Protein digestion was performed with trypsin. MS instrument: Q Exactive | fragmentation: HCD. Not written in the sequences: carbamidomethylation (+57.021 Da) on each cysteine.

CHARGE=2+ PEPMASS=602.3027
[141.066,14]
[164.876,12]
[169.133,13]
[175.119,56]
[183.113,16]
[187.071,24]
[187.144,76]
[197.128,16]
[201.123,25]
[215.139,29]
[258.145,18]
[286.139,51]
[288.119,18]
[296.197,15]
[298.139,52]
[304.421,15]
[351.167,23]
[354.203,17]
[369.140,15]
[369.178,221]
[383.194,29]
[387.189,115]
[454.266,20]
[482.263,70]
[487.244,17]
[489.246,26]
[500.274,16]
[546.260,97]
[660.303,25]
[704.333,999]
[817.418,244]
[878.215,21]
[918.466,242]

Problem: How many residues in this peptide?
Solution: Number of residues: 13.

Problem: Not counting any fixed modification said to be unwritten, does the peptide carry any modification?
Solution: None.

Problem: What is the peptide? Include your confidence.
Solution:
#1 ADVTITGGGAGER - 99%

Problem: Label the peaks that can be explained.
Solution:
y1: 175.119
internal VT-H2O: 183.113
b2: 187.071
internal TI-CO: 187.144
internal TI-H2O: 197.128
internal VT: 201.123
internal TI: 215.139
a3: 258.145
b3: 286.139
b4-H2O: 369.178
b4: 387.189
b5-H2O: 482.263
y5: 489.246
b5: 500.274
y6: 546.260
y8: 704.333
y9: 817.418
y10: 918.466

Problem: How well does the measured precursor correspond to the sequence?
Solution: Computed m/z 602.3018, giving +1.4 ppm error.

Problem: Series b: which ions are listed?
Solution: b2, b3, b4 and b5.

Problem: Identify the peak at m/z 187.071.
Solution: m/z 187.071, ion b2, the first 2 residues (AD), charge 1+.

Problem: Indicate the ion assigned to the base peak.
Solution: The ion observed at m/z 704.333 is y8. It represents the last 8 residues (TGGGAGER), charge 1+.